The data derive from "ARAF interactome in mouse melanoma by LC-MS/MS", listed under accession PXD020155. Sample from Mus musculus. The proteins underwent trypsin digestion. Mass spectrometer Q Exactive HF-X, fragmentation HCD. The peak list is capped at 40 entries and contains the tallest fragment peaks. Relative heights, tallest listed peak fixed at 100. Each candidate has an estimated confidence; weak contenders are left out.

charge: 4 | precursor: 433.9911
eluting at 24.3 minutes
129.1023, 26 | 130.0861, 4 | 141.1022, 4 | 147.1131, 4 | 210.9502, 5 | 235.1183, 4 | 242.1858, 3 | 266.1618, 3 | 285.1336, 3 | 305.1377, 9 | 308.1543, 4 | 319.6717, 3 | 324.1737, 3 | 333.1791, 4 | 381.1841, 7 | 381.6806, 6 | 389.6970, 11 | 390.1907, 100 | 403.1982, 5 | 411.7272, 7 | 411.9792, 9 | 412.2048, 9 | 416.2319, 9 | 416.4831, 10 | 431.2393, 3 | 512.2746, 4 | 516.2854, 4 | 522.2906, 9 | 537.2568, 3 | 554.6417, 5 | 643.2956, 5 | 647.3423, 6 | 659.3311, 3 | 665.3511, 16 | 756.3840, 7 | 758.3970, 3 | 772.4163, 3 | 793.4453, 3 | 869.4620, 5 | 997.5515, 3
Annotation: 147.11 (y1+ +K) | 431.24 (y3+ +FH) | 665.35 (y5+ +PH) | 333.18 (y5++) | 793.45 (y6+ +K) | 522.29 (y13+++) | 554.64 (y14+++ +P) | 416.23 (y14++++) | 129.10 (y1-H2O+) | 130.09 (y1-NH3+) | 266.16 (y2-H2O+) | 141.10 (a2+) | 416.48 (y14++++ isotope)
Candidates, best first:
* APSRNGMILKPHFHK (0.90)
Modified residues: none
Explained intensity: 30%
Cleavages seen: 6 of 14
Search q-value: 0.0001
Organism: Mus musculus
Order not shown by the fragments: S3-L9, P11-H12, F13-H14